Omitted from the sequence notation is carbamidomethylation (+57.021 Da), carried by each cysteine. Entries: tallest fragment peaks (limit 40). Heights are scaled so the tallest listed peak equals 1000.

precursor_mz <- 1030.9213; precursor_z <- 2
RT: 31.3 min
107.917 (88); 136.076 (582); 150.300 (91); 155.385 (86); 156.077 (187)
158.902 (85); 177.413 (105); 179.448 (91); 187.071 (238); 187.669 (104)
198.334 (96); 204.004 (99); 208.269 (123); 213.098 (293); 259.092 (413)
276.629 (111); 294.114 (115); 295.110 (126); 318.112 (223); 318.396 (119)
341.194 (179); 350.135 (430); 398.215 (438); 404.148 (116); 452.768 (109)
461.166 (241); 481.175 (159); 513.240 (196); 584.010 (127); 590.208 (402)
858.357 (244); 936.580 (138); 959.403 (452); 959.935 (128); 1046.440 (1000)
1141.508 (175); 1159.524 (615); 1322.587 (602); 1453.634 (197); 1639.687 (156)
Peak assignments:
| m/z | ion |
|---|---|
| 156.077 | y1 +H |
| 213.098 | y2 +G |
| 341.194 | y3 +K |
| 398.215 | y4 +G |
| 513.240 | y5 +D |
| 858.357 | y8 +SEE |
| 959.403 | y9 +T |
| 1046.440 | y10 +S |
| 1159.524 | y11 +L |
| 1322.587 | y12 +Y |
| 1453.634 | y13 +M |
| 1639.687 | y15 +GE |
| 259.092 | b2 +EE |
| 1141.508 | y11-H2O |
| 404.148 | b3-H2O |
| 461.166 | b4-H2O |
| 590.208 | b5-H2O |
| 187.071 | internal-GE |
| 295.110 | internal-MY |
| 318.112 | internal-GEM |
| 350.135 | internal-EYG |
| 481.175 | internal-YGEM |
| 136.076 | Y immonium |
What it could be:
1. EEYGEMYLSTSEEDGKGH (0.99)
Modifications: none
Molecular formula: C86H125N21O36S
Share of listed intensity explained: 81%
Bond coverage: 13 of 17
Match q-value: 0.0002
Termini: one end was not made by the enzyme
Residues whose order the peaks leave open: G4-E5, S11-E13

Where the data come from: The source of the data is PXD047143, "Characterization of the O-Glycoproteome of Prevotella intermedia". The origin of the sample is Prevotella intermedia ATCC 25611 = DSM 20706. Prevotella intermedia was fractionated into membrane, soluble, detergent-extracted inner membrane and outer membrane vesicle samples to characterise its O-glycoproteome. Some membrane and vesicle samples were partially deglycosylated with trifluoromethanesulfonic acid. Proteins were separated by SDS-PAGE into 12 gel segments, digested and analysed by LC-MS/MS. Sample details: strain: ATCC 25611. Proteins were cut into peptides with trypsin. Spectra were acquired on Orbitrap Fusion Lumos.